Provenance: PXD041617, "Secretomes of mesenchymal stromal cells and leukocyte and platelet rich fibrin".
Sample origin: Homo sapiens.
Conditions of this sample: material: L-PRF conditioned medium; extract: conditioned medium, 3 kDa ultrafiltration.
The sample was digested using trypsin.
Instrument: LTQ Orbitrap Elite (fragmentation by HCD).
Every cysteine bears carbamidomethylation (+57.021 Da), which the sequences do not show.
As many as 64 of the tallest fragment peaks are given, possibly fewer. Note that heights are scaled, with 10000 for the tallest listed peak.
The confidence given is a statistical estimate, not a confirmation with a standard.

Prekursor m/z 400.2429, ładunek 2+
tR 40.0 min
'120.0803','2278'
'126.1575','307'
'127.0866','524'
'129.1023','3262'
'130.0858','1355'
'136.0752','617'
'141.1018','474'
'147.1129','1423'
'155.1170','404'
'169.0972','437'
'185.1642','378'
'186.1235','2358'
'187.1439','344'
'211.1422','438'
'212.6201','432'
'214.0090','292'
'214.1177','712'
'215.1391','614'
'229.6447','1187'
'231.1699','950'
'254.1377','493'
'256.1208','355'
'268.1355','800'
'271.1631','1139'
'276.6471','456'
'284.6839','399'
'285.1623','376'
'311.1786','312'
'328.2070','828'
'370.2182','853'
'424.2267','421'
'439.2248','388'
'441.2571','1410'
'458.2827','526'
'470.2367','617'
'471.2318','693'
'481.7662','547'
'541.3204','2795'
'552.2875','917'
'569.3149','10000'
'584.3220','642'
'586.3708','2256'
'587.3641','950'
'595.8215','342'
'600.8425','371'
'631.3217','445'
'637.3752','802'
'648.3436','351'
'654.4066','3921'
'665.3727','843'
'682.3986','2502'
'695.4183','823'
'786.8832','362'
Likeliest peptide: NVRAQLV, 95%
Modifications: none; Theoretical neutral mass: 798.4712 Da; Precursor error: +0.1 ppm; Bonds covered: 5 of 6; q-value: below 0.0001; Taxon: Homo sapiens; Cleavage: one end was not made by the enzyme
Fragment ions:
a2	186.1235
b4-17^2	212.6201
b2	214.1177
y2	231.1699
b5-17^2	276.6471
b5^2	285.1623
b3	370.2182
b4-17	424.2267
b4	441.2571
a5	541.3204
b5-17	552.2875
b5	569.3149
y5	586.3708
a6	654.4066
b6-17	665.3727
b6	682.3986